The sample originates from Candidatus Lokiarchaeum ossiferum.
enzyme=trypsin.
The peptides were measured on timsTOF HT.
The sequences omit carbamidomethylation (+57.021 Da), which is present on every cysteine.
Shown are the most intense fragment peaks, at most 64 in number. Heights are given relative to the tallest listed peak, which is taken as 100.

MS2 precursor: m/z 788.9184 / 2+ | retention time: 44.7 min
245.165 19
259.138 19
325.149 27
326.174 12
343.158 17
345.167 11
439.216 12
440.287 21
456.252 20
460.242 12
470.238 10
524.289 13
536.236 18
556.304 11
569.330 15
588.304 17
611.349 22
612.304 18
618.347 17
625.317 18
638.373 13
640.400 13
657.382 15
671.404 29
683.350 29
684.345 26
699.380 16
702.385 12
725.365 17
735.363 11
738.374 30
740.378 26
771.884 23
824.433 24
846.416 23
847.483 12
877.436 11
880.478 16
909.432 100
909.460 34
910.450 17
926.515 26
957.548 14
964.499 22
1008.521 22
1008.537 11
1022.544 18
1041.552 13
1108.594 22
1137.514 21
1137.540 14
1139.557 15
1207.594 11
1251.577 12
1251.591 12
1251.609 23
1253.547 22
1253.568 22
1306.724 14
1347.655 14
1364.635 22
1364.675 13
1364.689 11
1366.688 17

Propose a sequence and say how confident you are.
VILNDISSFQTDPK
How sure: high

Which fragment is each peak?
440.287 -> b4 | 460.242 -> y4 | 588.304 -> y5 | 735.363 -> y6 | 909.432 -> y8 | 1137.540 -> y10 | 1251.591 -> y11 | 1347.655 -> y12-NH3 | 1364.675 -> y12

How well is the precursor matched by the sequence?
Calculation gives m/z 788.9145, hence an error of +4.9 ppm.

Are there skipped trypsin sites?
It has none.